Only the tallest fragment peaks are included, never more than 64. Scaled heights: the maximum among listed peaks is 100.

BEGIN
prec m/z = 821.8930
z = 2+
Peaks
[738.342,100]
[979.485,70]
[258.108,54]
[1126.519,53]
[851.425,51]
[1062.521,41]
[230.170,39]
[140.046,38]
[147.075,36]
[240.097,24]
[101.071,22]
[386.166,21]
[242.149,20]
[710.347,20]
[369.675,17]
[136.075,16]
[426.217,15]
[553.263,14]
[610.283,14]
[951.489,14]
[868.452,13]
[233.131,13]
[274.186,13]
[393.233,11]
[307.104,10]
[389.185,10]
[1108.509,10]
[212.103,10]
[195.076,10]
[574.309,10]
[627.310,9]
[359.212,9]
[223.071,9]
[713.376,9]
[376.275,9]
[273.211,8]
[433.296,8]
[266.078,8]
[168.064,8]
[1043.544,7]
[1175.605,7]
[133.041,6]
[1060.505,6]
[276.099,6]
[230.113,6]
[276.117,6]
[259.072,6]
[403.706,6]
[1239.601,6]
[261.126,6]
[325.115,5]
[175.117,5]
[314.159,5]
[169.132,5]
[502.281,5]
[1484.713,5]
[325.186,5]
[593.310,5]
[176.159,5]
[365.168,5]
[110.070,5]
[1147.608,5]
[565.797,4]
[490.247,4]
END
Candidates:
* [TMT6plex]-YC[Carbamidomethyl]GQLQM[Oxidation]IQEQ	99%
Elemental formula: C66[13C]4H112N17[15N]O23S2
Calculated monoisotopic mass: 1641.7694 Da
Mass error: +1.3 ppm
Matched intensity: 66%
Bond coverage: 10 of 10
Protein: Keratin, type I cytoskeletal 9 (KRT9, P35527)
Residues: 405-415
Taxon: Homo sapiens
Residues the ladder does not order: none
Fragment annotation: 101.071 -> imm. Q; 133.041 -> imm. C(cam); 136.075 -> imm. Y; 147.075 -> y1; 230.170 -> intact tag; 233.131 -> M[Oxidation]I-CO internal; 242.149 -> QL internal; 258.108 -> y2-H2O; 261.126 -> M[Oxidation]I internal; 276.099 -> QM[Oxidation] internal; 276.117 -> y2; 386.166 -> y3-H2O; 389.185 -> LQM[Oxidation] internal; 393.233 -> b1; 553.263 -> b2; 610.283 -> b3; 710.347 -> a4; 738.342 -> b4; 851.425 -> b5; 951.489 -> a6; 979.485 -> b6; 1062.521 -> b7-CH4SO; 1108.509 -> b7-H2O; 1126.519 -> b7; 1175.605 -> b8-CH4SO; 1239.601 -> b8

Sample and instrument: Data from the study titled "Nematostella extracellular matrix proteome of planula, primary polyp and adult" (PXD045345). Sample source (organism): Nematostella vectensis. The sample: material: decellularized mesoglea (extracellular matrix). Peptides were produced with trypsin as the protease. The measurements were made on Q Exactive.